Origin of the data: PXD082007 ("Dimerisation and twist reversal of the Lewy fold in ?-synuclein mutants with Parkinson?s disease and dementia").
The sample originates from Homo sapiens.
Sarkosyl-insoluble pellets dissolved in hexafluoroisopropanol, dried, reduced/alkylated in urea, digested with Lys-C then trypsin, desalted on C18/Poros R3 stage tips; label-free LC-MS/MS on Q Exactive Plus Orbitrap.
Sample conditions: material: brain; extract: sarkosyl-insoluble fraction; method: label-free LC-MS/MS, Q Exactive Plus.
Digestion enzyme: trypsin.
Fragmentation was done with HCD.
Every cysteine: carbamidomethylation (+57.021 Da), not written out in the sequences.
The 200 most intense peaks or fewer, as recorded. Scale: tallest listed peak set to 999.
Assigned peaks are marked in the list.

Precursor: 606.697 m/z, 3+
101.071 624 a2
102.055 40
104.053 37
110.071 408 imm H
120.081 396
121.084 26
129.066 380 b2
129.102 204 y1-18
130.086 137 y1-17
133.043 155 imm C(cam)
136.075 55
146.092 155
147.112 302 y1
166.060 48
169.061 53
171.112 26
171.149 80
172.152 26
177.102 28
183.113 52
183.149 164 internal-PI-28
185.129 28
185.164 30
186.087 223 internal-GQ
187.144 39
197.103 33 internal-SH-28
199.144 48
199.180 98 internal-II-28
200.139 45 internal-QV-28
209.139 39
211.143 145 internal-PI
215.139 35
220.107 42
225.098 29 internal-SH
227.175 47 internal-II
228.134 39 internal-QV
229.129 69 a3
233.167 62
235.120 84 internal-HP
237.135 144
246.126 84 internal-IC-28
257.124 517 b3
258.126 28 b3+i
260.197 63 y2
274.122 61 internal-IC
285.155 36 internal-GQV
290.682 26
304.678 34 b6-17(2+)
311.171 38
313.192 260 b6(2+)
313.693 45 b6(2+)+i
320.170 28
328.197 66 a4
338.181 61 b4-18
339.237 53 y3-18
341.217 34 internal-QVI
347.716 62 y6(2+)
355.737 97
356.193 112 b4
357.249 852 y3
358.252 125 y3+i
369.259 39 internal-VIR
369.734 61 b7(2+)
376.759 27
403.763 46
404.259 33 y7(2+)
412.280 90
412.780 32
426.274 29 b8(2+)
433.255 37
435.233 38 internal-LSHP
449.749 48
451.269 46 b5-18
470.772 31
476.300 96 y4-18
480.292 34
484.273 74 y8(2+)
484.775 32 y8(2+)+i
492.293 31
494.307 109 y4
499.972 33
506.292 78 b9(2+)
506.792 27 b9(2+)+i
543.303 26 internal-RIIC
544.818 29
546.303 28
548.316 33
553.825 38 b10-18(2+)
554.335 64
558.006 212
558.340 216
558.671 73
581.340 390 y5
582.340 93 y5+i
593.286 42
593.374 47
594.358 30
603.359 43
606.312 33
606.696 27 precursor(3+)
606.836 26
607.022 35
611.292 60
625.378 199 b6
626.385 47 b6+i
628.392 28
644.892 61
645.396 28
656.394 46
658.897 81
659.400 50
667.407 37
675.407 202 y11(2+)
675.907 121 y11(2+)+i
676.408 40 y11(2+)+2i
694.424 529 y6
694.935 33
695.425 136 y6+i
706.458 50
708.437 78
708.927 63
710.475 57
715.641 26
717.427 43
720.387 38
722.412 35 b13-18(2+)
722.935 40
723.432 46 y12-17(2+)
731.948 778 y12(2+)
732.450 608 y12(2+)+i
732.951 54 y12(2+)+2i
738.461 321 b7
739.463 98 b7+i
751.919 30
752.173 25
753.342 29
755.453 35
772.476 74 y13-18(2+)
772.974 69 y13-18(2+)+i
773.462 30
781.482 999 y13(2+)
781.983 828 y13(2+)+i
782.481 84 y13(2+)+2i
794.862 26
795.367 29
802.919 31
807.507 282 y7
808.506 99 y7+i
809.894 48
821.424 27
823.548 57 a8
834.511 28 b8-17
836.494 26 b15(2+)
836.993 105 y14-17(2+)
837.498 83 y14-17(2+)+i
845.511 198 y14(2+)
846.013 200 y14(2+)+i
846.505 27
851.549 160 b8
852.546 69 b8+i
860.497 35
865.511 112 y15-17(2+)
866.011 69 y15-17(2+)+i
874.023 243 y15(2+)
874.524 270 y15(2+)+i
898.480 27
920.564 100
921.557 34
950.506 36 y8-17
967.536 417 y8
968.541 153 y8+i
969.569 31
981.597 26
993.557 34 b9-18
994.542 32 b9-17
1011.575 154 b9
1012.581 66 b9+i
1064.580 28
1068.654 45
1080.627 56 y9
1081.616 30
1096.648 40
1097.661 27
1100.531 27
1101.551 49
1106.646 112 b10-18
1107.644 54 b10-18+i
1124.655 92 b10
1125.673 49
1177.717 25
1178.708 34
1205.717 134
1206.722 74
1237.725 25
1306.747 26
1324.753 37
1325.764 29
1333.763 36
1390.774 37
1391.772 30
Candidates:
* AGQVIRIICILSHPIK: almost certain, 99%
Chemical formula: C82H144N24O20S | Theoretical neutral mass: 1817.0709 Da | Cleavages seen: 15 of 15 | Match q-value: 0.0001 | Measured neutral mass: 1817.069 Da